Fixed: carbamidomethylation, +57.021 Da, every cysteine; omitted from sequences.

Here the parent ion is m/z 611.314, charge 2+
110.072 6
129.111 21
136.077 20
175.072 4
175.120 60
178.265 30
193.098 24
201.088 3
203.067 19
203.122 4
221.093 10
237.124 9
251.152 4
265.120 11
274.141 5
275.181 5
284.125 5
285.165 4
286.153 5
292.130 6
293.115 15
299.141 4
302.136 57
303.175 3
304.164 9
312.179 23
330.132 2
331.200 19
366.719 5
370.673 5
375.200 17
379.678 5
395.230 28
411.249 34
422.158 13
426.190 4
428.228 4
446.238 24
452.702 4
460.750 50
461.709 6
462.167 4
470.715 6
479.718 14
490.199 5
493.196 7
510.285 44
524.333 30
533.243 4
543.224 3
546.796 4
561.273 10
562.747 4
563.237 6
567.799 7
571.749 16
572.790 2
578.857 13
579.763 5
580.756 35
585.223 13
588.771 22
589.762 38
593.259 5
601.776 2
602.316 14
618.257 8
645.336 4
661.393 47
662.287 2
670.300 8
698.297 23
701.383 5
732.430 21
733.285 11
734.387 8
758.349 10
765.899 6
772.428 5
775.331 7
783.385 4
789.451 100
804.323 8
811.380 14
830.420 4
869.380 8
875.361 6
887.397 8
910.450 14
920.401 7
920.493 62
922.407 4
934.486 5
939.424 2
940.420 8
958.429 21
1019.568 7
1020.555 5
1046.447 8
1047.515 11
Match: SDVMGAHIVHR [99%]
Mods: none; Molecular formula: C51H84N18O15S; Theoretical neutral mass: 1220.6084 Da; Explained intensity: 54%; Bonds covered: 10 of 10; Neutral mass: 1220.613 Da; Order not shown by the fragments: none
Fragment assignments: 110.07: imm(H), 175.07: a2, 175.12: y1, 203.07: b2, 251.15: int(HI), 274.14: a3, 284.13: b3-H2O, 302.14: b3, 312.18: y2, 331.20: y5++, 366.72: y6++, 395.23: y7++, 411.25: y3, 460.75: y8++, 490.20: b5, 510.29: y9++, 524.33: y4, 543.22: b6-H2O, 567.80: y10++, 602.32: precursor-H2O++, 661.39: y5, 670.30: a7, 698.30: b7, 732.43: y6, 772.43: y7-NH3, 783.39: a8, 789.45: y7, 811.38: b8, 910.45: b9, 920.49: y8, 1019.57: y9, 1047.52: b10

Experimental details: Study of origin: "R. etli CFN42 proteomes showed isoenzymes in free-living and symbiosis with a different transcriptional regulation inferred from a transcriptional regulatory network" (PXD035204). Origin (species): Rhizobium etli CFN 42. Proteins were cut into peptides with trypsin. Instrument and fragmentation method: LTQ, HCD.